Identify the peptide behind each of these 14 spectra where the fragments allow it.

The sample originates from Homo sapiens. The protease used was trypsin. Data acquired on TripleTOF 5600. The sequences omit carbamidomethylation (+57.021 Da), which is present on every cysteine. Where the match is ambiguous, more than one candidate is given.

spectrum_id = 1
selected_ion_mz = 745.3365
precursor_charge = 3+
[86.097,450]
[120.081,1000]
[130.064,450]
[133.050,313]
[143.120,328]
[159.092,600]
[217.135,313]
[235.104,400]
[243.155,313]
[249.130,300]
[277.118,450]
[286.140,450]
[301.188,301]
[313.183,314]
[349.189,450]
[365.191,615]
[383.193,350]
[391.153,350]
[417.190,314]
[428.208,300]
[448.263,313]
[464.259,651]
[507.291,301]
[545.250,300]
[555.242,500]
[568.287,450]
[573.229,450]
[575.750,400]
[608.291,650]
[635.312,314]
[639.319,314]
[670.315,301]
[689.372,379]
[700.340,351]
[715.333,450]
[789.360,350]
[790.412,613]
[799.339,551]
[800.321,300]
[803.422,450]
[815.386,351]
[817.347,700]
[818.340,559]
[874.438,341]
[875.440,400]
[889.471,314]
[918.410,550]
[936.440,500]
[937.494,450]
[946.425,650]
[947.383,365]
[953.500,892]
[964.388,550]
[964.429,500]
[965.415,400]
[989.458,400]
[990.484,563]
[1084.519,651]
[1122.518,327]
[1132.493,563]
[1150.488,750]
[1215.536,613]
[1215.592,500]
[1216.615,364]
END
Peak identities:
* 120.081 = imm. F
* 1150.488 = b9
* 817.347 = b7
* 1084.519 = y9
* 790.412 = y7
* 159.092 = imm. W
* 1132.493 = b9-H2O
* 799.339 = b7-H2O
* 964.429 = b8
* 349.189 = y3
* 573.229 = b5
* 937.494 = y8
* 575.750 = b9^2
* 947.383 = b8-NH3
* 700.340 = y11-H2O^2
* 448.263 = y4
* 800.321 = b7-NH3
Best candidate: EGDDRPFFWM(ox)FENVVAMK
How sure: 90%
Bond coverage: 8 of 17; Neutral mass: 2232.988 Da

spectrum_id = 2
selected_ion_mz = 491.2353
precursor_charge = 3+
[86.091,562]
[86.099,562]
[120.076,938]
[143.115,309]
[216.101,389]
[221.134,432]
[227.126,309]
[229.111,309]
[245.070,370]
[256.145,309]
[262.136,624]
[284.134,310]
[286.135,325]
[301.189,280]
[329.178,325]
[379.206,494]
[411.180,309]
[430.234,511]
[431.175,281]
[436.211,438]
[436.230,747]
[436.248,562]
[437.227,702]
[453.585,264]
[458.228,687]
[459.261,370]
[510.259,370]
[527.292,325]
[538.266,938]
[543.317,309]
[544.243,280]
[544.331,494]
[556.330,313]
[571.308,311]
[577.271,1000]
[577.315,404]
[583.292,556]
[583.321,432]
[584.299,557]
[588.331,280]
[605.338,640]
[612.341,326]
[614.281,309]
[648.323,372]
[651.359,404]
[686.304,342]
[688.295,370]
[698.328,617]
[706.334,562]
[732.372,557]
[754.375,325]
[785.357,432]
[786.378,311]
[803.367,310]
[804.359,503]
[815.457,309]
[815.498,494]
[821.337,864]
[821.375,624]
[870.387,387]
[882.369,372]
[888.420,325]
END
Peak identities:
* 436.230 = y4
* 458.228 = b5
* 698.328 = y6
* 584.299 = y5 iso1
* 583.292 = y5
* 379.206 = y3
* 785.357 = y7
* 216.101 = b3
* 870.387 = b9-H2O
* 882.369 = y8-H2O
* 329.178 = b4
* 571.308 = b6
* 543.317 = a6
* 301.189 = a4
Best candidate: TGGLEIDSDFGGFR as its M+1 isotope
How sure: 90%
Bond coverage: 9 of 13; Neutral mass: 1470.684 Da (M+1 peak)

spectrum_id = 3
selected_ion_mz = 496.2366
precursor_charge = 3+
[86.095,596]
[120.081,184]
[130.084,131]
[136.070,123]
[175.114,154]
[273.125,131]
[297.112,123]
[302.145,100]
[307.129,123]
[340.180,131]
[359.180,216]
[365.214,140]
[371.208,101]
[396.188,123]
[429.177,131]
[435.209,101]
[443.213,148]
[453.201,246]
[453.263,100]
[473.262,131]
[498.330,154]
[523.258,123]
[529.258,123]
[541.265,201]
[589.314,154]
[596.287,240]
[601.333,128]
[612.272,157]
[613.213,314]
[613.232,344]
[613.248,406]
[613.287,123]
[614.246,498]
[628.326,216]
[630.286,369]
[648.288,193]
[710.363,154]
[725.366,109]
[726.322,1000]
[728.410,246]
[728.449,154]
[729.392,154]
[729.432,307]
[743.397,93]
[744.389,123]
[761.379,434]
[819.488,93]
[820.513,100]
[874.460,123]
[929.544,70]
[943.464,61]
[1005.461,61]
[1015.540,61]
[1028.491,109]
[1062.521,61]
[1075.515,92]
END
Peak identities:
* 726.322 = y5
* 86.095 = imm. L/I
* 761.379 = b7
* 630.286 = b6-H2O
* 613.232 = y4
* 453.201 = y3
* 648.288 = b6
* 120.081 = imm. F
* 307.129 = y4^2
* 874.460 = b8
Best candidate: TPNFSTLLCYDR
How sure: 90%
Bond coverage: 4 of 11; Neutral mass: 1485.688 Da

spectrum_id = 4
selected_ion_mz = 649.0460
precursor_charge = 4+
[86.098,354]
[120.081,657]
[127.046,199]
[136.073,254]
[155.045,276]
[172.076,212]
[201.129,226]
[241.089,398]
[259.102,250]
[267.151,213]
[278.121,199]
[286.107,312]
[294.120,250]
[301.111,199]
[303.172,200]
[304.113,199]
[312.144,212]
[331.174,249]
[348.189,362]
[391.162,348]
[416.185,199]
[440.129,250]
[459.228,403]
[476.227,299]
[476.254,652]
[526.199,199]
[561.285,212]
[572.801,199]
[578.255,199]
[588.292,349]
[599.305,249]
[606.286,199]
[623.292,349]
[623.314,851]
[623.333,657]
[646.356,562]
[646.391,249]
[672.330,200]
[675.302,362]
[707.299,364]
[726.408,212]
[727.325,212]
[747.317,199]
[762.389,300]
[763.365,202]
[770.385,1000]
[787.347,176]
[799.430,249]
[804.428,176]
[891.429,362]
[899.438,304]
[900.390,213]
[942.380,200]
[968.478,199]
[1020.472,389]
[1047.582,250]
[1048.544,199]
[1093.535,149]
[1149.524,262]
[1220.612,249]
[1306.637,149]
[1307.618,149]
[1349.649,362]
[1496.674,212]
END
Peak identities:
* 770.385 = y6
* 623.314 = y5
* 120.081 = imm. F
* 476.254 = y4
* 459.228 = y4-NH3
* 241.089 = b3-H2O
* 348.189 = y3
* 675.302 = b7
* 86.098 = imm. L/I
* 899.438 = y7
* 155.045 = b2-NH3
* 136.073 = imm. Y
* 259.102 = b3
* 304.113 = internal SSE
* 578.255 = internal REYE
* 606.286 = y5-NH3
Best candidate: GNSSESIEAIREYEEEFFQNSK
How sure: 90%
Bond coverage: 7 of 21; Neutral mass: 2592.155 Da

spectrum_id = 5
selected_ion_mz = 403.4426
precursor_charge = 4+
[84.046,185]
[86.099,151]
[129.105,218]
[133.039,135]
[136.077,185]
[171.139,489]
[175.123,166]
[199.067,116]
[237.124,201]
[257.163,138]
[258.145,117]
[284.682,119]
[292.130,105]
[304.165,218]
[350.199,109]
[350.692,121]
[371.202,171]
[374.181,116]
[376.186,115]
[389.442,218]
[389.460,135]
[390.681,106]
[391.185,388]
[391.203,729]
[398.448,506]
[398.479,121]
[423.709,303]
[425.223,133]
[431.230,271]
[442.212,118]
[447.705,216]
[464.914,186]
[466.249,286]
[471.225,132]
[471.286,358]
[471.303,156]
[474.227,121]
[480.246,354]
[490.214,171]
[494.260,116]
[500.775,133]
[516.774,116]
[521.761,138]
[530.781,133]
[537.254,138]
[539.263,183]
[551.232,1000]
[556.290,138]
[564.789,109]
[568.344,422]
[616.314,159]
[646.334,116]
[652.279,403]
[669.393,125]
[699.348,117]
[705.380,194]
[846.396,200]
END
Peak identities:
* 551.232 = y4
* 391.203 = y3
* 652.279 = y5
* 480.246 = b8^2
* 423.709 = b7^2
* 304.165 = y2
* 447.705 = y7^2
* 846.396 = b7
* 84.046 = imm. E-H2O
* 175.123 = y1
* 616.314 = b5
* 86.099 = imm. L/I
* 521.761 = b9-H2O^2
* 530.781 = b9^2
* 474.227 = internal KDTE
* 699.348 = b6-H2O
* 374.181 = y6-H2O^2
Best candidate: RTDKDTEITCSER
How sure: 99%
Bond coverage: 8 of 12; Neutral mass: 1609.741 Da

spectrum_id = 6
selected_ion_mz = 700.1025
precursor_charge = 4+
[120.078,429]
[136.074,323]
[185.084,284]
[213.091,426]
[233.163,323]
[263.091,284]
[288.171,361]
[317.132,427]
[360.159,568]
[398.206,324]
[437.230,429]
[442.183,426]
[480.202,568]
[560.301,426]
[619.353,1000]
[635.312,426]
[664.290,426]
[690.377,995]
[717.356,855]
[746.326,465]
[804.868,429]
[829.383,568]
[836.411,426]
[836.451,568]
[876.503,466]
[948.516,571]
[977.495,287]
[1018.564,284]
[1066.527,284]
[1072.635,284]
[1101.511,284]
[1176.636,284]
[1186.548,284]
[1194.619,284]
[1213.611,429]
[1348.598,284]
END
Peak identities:
* 619.353 = y5
* 690.377 = y6
* 948.516 = b8
* 120.078 = imm. F
* 977.495 = y8
* 1176.636 = b10
Best candidate: SLKPFDFILDNVGGSTETWAPDFLK
How sure: 60%
Neutral mass: 2796.381 Da

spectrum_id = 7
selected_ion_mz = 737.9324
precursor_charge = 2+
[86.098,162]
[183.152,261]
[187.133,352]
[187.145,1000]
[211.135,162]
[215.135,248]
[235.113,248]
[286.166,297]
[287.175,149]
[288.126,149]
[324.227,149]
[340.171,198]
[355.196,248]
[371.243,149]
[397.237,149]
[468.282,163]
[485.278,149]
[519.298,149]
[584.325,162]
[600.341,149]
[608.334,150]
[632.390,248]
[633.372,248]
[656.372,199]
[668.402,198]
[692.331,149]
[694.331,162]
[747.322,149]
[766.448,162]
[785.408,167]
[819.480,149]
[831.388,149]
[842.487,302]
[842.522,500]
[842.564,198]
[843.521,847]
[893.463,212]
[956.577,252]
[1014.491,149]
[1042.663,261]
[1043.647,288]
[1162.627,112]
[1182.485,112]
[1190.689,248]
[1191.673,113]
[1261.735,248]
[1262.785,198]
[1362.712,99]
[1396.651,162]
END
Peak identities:
* 187.145 = a2
* 842.522 = y7
* 956.577 = b9
* 215.135 = b2
* 632.390 = y5
* 633.372 = b6
* 86.098 = imm. L/I
* 324.227 = internal IPI
* 519.298 = y4
Best candidate: TLAFSIPILMQLK
How sure: 90%
Bond coverage: 4 of 12; Neutral mass: 1473.850 Da

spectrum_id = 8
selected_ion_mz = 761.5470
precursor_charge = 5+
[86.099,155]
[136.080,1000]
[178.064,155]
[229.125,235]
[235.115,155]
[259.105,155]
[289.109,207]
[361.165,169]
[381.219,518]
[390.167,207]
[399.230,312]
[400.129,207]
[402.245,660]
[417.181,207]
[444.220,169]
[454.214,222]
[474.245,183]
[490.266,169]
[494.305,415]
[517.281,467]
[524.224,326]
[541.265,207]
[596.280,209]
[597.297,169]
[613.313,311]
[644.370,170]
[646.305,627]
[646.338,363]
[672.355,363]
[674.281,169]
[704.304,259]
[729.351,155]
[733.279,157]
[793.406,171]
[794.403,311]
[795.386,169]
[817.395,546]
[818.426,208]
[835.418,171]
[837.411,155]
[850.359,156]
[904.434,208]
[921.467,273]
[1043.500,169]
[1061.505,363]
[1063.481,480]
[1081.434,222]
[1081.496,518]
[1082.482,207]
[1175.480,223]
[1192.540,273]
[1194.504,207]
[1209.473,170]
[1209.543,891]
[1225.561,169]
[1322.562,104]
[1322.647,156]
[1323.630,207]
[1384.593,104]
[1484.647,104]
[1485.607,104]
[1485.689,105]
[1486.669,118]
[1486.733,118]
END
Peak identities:
* 136.080 = imm. Y
* 1209.543 = y9
* 402.245 = y3
* 646.305 = y5
* 817.395 = b7-H2O
* 381.219 = b4-H2O
* 1081.496 = y8
* 1063.481 = y8-H2O
* 517.281 = y4
* 494.305 = b5-H2O
* 672.355 = b6
* 1061.505 = b9
* 399.230 = b4
* 921.467 = y7
* 596.280 = y9-H2O^2
* 904.434 = y7-NH3
* 390.167 = internal YPE
* 793.406 = y6
* 835.418 = b7
* 1043.500 = b9-H2O
* 1322.647 = y10
* 86.099 = imm. L/I
* 259.105 = internal GSN
* 1485.689 = y11
Best candidate: SPLTICYPEYTGSNTYEEAAAYIQCQFEDLNR
How sure: 90%
Bond coverage: 13 of 31; Neutral mass: 3802.699 Da

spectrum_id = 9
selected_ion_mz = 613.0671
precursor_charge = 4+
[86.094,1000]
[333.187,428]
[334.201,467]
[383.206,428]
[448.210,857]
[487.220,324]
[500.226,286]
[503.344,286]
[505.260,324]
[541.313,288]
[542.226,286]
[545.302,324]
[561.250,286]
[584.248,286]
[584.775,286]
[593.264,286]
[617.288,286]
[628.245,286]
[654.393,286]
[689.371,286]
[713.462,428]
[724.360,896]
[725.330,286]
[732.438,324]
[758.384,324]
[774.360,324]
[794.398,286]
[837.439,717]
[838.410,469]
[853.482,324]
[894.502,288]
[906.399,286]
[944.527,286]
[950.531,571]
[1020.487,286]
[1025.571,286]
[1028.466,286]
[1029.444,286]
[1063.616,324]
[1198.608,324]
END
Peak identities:
* 86.094 = imm. L/I
* 724.360 = y6
* 448.210 = y4
* 837.439 = y7
* 950.531 = y8
* 333.187 = y3
* 1063.616 = y9
* 593.264 = b12-NH3^2
* 725.330 = b7-H2O
* 1028.466 = b10
Best candidate: ADKDQANDGLSSALLILYLDSAR
How sure: 90%
Bond coverage: 7 of 22; Neutral mass: 2448.239 Da

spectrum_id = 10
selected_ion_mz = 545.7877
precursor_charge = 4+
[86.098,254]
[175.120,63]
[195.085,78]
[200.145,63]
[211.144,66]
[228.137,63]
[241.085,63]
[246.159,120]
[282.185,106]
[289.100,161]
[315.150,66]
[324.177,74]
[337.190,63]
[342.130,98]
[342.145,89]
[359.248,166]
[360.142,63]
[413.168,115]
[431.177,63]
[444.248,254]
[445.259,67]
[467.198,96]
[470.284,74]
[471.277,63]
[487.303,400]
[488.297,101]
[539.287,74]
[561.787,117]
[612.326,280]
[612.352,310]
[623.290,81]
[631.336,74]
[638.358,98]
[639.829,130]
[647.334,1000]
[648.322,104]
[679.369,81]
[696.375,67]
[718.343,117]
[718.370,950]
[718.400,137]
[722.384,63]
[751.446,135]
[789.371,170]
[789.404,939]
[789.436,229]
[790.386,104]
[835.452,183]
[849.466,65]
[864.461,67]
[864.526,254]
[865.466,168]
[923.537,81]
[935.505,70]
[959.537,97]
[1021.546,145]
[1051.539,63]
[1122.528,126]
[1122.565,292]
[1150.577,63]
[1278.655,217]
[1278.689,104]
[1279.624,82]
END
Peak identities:
* 647.334 = y5
* 718.370 = y6
* 789.404 = y7
* 487.303 = y4
* 1122.565 = b13
* 86.098 = imm. L/I
* 1278.655 = b15
* 289.100 = internal CQ
* 639.829 = b15^2
* 246.159 = y2
* 561.787 = b13^2
* 638.358 = b7-H2O
* 539.287 = b6-H2O
* 696.375 = b16^2
* 175.120 = y1
* 431.177 = internal AACQ
Best candidate: AGESVLVHGASGGVGLAACQIAR
How sure: 90%
Bond coverage: 8 of 22; Neutral mass: 2179.122 Da

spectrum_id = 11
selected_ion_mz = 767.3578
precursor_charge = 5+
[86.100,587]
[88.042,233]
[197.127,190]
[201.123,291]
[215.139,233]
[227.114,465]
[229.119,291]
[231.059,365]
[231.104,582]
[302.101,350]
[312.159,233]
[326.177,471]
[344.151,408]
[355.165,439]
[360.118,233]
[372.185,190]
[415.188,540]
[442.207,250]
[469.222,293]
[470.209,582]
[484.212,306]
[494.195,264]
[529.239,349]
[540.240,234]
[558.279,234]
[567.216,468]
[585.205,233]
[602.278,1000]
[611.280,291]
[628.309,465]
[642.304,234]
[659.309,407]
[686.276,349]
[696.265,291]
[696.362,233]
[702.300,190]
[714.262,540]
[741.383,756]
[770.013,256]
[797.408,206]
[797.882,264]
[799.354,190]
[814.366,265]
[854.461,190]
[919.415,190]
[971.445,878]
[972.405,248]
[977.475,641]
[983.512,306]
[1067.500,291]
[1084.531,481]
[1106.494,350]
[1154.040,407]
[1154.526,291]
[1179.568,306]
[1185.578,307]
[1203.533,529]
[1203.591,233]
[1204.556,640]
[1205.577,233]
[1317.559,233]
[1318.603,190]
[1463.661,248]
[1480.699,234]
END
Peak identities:
* 602.278 = y10^2
* 971.445 = b9
* 741.383 = b7
* 977.475 = y8
* 86.100 = imm. L/I
* 714.262 = internal PEQDDE
* 415.188 = b4
* 1203.533 = y10
* 1084.531 = b10
* 628.309 = b6
* 355.165 = internal PEQ
* 344.151 = internal LDD
* 659.309 = y11^2
* 302.101 = b3
* 1106.494 = y9
* 529.239 = b5
* 1179.568 = b11-H2O
* 611.280 = b6-NH3
* 1067.500 = b10-NH3
* 1463.661 = y12-NH3
* 1480.699 = y25-NH3^2
* 88.042 = a1
* 372.185 = y3-H2O
* 919.415 = y15^2
* 1318.603 = y22^2
Best candidate: DGELNVLDDILTEVPEQDDELYNPESEQDKNEK
How sure: 90%
Bond coverage: 13 of 32; Neutral mass: 3831.753 Da

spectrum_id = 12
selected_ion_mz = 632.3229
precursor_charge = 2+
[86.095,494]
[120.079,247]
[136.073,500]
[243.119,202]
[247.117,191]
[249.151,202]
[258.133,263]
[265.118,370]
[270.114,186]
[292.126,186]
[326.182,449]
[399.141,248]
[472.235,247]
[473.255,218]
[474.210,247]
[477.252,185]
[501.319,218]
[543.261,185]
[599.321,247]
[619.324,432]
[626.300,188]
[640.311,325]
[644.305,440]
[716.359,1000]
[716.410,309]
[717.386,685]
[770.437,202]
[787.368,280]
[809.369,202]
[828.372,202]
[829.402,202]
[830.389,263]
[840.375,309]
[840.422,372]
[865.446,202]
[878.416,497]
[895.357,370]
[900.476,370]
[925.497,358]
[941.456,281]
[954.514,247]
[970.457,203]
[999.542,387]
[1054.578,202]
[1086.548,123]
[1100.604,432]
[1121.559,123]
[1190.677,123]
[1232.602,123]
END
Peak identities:
* 136.073 = imm. Y
* 86.095 = imm. L/I
* 999.542 = y8
* 265.118 = b2
* 900.476 = y7
* 640.311 = y5
* 787.368 = y6
* 120.079 = imm. F
* 477.252 = y4
Best candidate: YTVLFYQMAK
How sure: 99%
Bond coverage: 5 of 9; Neutral mass: 1262.631 Da

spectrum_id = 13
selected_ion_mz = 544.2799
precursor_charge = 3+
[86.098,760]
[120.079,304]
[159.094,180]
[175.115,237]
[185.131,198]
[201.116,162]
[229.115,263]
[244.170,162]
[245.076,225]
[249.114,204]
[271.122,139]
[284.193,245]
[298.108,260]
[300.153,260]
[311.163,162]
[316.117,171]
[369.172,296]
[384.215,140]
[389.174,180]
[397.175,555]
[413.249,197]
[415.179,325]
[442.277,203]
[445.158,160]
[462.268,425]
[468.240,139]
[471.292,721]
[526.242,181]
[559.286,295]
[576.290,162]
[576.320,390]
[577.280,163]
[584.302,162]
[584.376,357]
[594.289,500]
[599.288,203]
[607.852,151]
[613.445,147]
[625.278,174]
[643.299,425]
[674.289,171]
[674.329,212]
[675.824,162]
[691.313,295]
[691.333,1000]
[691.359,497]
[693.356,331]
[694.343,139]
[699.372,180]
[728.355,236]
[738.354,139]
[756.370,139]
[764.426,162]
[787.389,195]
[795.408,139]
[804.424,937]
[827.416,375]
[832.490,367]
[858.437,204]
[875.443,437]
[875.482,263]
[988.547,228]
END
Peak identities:
* 691.333 = y6
* 804.424 = y7
* 86.098 = imm. L/I
* 397.175 = b4-H2O
* 875.443 = y8
* 462.268 = y4
* 643.299 = b6
* 576.320 = y5
* 827.416 = b8
* 415.179 = b4
* 559.286 = y5-NH3
* 300.153 = internal AVE
* 298.108 = b3-H2O
* 988.547 = y9
* 245.076 = b2
* 858.437 = y8-NH3
* 185.131 = internal LA
* 787.389 = y7-NH3
* 625.278 = b6-H2O
* 316.117 = b3
* 738.354 = b7-H2O
* 756.370 = b7
Best candidate: EDAVEVLAIDNTSVR
How sure: 99%
Bond coverage: 9 of 14; Neutral mass: 1629.818 Da

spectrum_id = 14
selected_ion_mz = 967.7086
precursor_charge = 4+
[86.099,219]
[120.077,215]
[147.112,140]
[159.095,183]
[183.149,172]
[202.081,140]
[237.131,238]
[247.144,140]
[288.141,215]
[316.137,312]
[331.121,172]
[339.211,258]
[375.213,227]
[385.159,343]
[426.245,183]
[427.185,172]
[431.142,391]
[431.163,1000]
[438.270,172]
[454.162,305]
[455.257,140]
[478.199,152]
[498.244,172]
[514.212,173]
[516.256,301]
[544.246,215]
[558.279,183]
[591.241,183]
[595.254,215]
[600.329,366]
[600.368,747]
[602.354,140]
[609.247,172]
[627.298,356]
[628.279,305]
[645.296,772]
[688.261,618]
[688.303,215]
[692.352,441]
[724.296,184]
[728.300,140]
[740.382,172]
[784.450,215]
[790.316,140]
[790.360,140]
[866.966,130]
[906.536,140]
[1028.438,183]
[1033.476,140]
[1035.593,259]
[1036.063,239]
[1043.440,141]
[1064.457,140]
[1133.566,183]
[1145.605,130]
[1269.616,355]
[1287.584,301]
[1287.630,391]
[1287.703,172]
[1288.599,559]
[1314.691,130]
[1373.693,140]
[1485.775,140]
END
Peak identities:
* 431.163 = b4
* 645.296 = b6
* 600.368 = y5
* 1287.630 = y11
* 1269.616 = y11-H2O
* 316.137 = b3
* 628.279 = b6-NH3
* 86.099 = imm. L/I
* 288.141 = a3
* 544.246 = b5
* 159.095 = imm. W
* 147.112 = y1
* 790.360 = b7-H2O
* 1485.775 = y13
Best candidate: (pyro)-QGFDITYESNEWDTEPLQVFVVPHSHNDPGWLK
How sure: 60%
Neutral mass: 3866.805 Da